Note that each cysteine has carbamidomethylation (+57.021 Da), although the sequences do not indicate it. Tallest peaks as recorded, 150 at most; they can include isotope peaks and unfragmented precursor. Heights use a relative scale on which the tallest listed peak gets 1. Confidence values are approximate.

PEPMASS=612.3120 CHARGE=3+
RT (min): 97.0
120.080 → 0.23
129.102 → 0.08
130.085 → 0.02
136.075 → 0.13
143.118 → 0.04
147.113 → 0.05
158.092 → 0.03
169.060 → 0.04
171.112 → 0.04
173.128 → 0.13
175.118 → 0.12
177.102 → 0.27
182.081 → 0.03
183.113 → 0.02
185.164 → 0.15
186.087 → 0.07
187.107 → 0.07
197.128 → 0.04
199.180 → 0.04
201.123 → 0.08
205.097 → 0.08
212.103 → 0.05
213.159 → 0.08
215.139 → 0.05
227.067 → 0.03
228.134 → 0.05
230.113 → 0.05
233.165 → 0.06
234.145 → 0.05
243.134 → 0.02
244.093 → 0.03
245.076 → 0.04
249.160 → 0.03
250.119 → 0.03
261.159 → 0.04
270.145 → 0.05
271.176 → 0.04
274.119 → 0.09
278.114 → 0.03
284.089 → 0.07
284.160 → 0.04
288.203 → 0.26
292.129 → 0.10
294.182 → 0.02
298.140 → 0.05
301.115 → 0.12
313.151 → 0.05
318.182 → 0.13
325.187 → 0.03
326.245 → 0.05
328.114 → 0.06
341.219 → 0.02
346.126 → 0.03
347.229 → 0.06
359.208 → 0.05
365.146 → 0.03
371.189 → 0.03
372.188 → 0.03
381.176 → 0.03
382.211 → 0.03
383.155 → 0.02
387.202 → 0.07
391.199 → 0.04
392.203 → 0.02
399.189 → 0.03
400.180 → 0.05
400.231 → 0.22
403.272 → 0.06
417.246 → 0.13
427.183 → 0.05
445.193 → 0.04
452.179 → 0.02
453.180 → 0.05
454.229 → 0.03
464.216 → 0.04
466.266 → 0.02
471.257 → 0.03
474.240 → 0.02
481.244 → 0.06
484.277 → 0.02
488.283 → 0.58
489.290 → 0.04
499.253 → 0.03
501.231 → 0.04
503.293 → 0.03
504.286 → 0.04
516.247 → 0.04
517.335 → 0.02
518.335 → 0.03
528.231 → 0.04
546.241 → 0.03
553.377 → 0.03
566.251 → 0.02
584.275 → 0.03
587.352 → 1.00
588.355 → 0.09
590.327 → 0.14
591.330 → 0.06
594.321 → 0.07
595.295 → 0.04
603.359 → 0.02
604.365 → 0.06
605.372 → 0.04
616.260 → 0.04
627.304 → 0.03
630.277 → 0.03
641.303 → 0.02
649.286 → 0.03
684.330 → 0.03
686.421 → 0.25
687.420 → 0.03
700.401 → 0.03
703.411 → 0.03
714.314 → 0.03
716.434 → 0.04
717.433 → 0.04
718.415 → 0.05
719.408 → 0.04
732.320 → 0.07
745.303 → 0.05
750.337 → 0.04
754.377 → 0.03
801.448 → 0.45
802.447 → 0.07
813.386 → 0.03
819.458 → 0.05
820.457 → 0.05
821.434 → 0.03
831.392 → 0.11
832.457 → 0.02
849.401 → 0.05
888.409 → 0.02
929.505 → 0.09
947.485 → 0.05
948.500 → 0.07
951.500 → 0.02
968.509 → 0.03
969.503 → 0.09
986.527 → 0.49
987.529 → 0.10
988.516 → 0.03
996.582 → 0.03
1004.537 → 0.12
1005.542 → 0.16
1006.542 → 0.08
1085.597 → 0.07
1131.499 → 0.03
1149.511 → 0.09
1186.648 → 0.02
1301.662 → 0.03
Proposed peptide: GFSIEDTVGQDVVAELR (99%)
Modified residues: none
Mass error: +1.8 ppm
Explained intensity: 58%
Cleavages seen: 14 of 16
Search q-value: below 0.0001
Protein match: Phosphotransferase (KIW84_046006, A0A9D5AUX6)
Location: 196-212
Measured neutral mass: 1833.914 Da
Order taken from the database: G1-F2, I4-E5
Ions assigned:
ion	m/z
immonium F	120.080
int VA-CO	143.118
y1-NH3	158.092
int VA	171.112
int SI-CO	173.128
y1	175.118
a2	177.102
int SI-H2O	183.113
int GQ	186.087
int SI	201.123
b2	205.097
int IE-CO	215.139
int ED-H2O	227.067
int IE	243.134
int QD	244.093
int ED	245.076
y2-NH3	271.176
b3-H2O	274.119
y2	288.203
b3	292.129
y5++	294.182
int GQD	301.115
int EDT-H2O	328.114
int EDT	346.126
b4-H2O	387.202
int VGQD	400.180
y3	417.246
int SIED	445.193
y4-NH3	471.257
y4	488.283
y4 M+1	489.290
b5-H2O	516.247
y5	587.352
y5 M+1	588.355
b6	649.286
y6	686.421
y6 M+1	687.420
b7-H2O	732.320
b7	750.337
y7	801.448
y7 M+1	802.447
b8-H2O	831.392
b8	849.401
b9-H2O	888.409
y8	929.505
y9-H2O	968.509
y9-NH3	969.503
y9	986.527
y9 M+1	987.529
y10	1085.597
b11-H2O	1131.499
b11	1149.511
y11	1186.648
y12	1301.662
Probably mixed in: VLLLNYIGGATNSGILSK (3+, m/z 611.69): y1 147.113, b2 213.159, y2 234.145, b3 326.245, y3 347.229, y5 517.335, y6 604.365, b6 716.434, y7 718.415, y8 819.458, y11 1004.537

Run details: Material from Lathyrus oleraceus was analysed. Proteolytic enzyme: trypsin. Tandem mass spectra were obtained on Orbitrap Eclipse.